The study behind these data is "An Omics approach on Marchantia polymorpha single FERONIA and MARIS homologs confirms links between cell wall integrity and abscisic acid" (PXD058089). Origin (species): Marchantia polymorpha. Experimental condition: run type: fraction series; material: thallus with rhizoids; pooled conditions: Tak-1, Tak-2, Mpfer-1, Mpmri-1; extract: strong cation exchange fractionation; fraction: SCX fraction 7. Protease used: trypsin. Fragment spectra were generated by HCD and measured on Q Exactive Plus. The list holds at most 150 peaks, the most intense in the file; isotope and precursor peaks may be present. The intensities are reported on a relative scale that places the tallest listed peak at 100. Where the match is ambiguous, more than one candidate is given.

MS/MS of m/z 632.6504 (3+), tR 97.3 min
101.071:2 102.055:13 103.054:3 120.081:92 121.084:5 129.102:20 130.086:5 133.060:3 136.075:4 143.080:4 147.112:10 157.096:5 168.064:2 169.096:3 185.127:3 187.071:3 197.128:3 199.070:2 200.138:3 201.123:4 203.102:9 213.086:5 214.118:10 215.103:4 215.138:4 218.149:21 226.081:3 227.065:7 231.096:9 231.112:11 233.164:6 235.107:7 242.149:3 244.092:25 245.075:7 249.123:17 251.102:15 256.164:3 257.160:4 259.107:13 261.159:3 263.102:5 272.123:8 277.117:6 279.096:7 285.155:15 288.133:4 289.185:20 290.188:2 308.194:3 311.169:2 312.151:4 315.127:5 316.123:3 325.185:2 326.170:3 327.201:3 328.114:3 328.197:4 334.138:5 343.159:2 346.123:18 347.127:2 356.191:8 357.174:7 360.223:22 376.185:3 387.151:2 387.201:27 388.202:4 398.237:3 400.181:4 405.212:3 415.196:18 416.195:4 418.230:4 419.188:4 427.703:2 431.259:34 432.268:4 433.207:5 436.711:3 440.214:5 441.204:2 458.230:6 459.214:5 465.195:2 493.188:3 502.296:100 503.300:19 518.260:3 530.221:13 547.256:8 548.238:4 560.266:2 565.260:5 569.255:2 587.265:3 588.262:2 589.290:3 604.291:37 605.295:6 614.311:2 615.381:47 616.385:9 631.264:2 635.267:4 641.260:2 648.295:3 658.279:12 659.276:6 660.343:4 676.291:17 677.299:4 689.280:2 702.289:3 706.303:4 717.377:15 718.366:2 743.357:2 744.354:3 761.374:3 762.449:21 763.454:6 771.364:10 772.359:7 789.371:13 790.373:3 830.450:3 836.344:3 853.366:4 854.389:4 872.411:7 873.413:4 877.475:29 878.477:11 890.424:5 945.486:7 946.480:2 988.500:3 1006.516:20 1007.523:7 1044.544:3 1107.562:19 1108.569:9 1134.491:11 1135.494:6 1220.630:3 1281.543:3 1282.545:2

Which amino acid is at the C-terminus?
Lysine, written K.

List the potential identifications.
1. EFGVDQITEDFIAAAAAK - 99%

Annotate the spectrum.
101.071 = Imm-Q | 102.055 = a1 | 120.081 = Imm-F | 121.084 = Imm-F iso1 | 129.102 = y1-H2O | 130.086 = y1-NH3 | 143.080 = internal-AA | 147.112 = y1 | 157.096 = internal-GV | 185.127 = internal-IA | 197.128 = internal-IT-H2O | 200.138 = y2-H2O | 201.123 = y2-NH3 | 203.102 = internal-TE-CO | 213.086 = internal-TE-H2O | 214.118 = internal-AAA | 215.103 = internal-VD | 215.138 = internal-IT | 218.149 = y2 | 227.065 = internal-ED-H2O | 231.096 = internal-TE | 233.164 = internal-FI-CO | 235.107 = internal-DF-CO | 242.149 = internal-QI | 244.092 = internal-DQ | 245.075 = internal-ED | 249.123 = a2 | 256.164 = internal-IAA | 259.107 = b2-H2O | 261.159 = internal-FI | 263.102 = internal-DF | 272.123 = internal-GVD | 277.117 = b2 | 285.155 = internal-AAAA | 289.185 = y3 | 290.188 = y3 iso1 | 308.194 = y7 2+ | 327.201 = internal-IAAA | 328.114 = internal-TED-H2O | 334.138 = b3 | 343.159 = internal-VDQ | 346.123 = internal-TED | 347.127 = internal-TED iso1 | 357.174 = internal-DQI | 360.223 = y4 | 376.185 = internal-DFI | 400.181 = internal-GVDQ | 405.212 = a4 | 415.196 = b4-H2O | 416.195 = b4-H2O iso1 | 419.188 = internal-FGVD | 431.259 = y5 | 433.207 = b4 | 493.188 = internal-TEDF | 502.296 = y6 | 503.300 = y6 iso1 | 530.221 = b5-H2O | 548.238 = b5 | 615.381 = y7 | 616.385 = y7 iso1 | 648.295 = a6 | 658.279 = b6-H2O | 676.291 = b6 | 677.299 = b6 iso1 | 762.449 = y8 | 763.454 = y8 iso1 | 771.364 = b7-H2O | 789.371 = b7 | 790.373 = b7 iso1 | 872.411 = b8-H2O | 873.413 = b8-H2O iso1 | 877.475 = y9 | 878.477 = y9 iso1 | 890.424 = b8 | 988.500 = y10-H2O | 1006.516 = y10 | 1007.523 = y10 iso1 | 1107.562 = y11 | 1108.569 = y11 iso1 | 1134.491 = b10 | 1135.494 = b10 iso1

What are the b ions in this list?
b2, b3, b4, b5, b6, b7, b8 and b10.

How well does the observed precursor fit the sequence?
The computed m/z is 632.6510; the error is therefore -1.0 ppm.

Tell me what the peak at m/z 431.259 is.
Ion: y5. m/z: 431.259. Corresponds to the last 5 residues (AAAAK), charge 1+.

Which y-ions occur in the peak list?
y1, y2, y3, y4, y5, y6, y7, y8, y9, y10 and y11.